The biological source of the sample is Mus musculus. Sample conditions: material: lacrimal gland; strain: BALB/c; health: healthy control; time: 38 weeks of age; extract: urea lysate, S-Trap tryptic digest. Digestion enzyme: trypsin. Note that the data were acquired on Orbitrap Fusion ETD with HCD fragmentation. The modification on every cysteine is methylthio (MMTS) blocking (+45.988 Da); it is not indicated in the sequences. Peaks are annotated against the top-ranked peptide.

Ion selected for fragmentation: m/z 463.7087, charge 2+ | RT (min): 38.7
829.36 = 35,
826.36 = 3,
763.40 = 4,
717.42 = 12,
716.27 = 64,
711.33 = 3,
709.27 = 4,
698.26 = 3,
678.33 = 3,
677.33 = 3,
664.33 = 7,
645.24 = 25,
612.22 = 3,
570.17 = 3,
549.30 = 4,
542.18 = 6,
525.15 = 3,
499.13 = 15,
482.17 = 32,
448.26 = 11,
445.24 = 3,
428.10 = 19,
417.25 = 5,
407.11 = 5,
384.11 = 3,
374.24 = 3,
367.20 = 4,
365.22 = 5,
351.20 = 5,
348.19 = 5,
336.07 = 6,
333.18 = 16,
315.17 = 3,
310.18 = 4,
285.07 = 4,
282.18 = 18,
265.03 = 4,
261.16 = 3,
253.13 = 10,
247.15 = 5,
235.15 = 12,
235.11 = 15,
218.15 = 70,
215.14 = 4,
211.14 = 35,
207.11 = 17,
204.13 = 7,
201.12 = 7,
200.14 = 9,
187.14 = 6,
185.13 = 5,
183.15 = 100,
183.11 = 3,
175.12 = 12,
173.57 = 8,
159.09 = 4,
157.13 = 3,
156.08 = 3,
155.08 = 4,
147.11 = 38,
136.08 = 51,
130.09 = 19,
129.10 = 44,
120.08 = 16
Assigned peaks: 147.11 -> y1 +K | 218.15 -> y2 +A | 333.18 -> y3 +D | 482.17 -> y4 +C | 645.24 -> y5 +Y | 716.27 -> y6 +A | 829.36 -> y7 +L | 211.14 -> b2 +PL | 282.18 -> b3 +A | 445.24 -> b4 +Y | 709.27 -> b6 +CD | 129.10 -> y1-H2O | 130.09 -> y1-NH3 | 200.14 -> y2-H2O | 201.12 -> y2-NH3 | 315.17 -> y3-H2O | 698.26 -> y6-H2O | 183.15 -> a2 | 417.25 -> a4 | 157.13 -> internal-LA-CO | 185.13 -> internal-LA | 207.11 -> internal-AY-CO | 235.11 -> internal-AY | 265.03 -> internal-CD | 336.07 -> internal-CDA | 348.19 -> internal-LAY | 384.11 -> internal-AYC | 428.10 -> internal-YCD | 499.13 -> internal-AYCD | 136.08 -> immonium Y
Assignment: PLAYCDAK
Reliability: 99%
Formula: C40H63N9O12S2
Calculated monoisotopic mass: 925.4038 Da
Mass error: -1.0 ppm
Matched intensity: 78%
Precursor neutral mass: 925.403 Da